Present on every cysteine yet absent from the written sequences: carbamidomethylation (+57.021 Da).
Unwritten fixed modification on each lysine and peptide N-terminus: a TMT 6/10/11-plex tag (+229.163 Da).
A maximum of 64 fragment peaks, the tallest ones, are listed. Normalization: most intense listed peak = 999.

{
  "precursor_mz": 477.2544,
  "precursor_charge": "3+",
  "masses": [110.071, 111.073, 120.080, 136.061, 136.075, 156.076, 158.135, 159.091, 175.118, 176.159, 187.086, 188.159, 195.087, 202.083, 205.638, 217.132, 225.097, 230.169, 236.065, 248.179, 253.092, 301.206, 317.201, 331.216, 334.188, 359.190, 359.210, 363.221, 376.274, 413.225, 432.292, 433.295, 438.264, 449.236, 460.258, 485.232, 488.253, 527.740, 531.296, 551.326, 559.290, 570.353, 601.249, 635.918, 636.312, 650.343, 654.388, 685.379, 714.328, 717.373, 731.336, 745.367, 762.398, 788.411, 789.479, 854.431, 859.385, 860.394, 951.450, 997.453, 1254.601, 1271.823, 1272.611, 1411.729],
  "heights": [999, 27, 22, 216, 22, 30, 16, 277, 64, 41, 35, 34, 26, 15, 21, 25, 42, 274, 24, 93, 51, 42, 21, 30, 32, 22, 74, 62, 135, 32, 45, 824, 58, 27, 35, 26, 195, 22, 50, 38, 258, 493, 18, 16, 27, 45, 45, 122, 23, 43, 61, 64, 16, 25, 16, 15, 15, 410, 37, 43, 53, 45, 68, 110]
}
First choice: EEAWDHGK
Chance of being right: 0.99
Next best: none
Modified residues: only the fixed ones | Elemental formula: C58[13C]8H98N14[15N]2O19 | Monoisotopic mass: 1428.7403 Da | Explained intensity: 73% | Bond coverage: 7 of 7 | From protein: Uncharacterized protein (NEMVEDRAFT_v1g243620, A7S8R5) | Protein positions: 132-139 | Organism: Nematostella vectensis | Observed mass: 1428.741 Da | Order not fixed by the main ion series: none
Annotated peaks:
110.071: imm H
111.073: imm H isotope
159.091: imm W
195.087: internal HG
225.097: internal DH-CO
230.169: intact tag
253.092: internal DH
331.216: a1
334.188: y4-H2O²⁺
359.210: b1
376.274: y1
433.295: y2
460.258: a2
488.253: b2
527.740: b7²⁺
531.296: a3
559.290: b3
570.353: y3
685.379: y4
717.373: a4
745.367: b4
854.431: y5-NH3
860.394: b5
997.453: b6

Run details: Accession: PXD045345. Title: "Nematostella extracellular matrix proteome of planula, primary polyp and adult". In terms of species, the sample is from Nematostella vectensis. Sample details: material: decellularized mesoglea (extracellular matrix). Enzyme: trypsin. The instrument in this experiment was Q Exactive.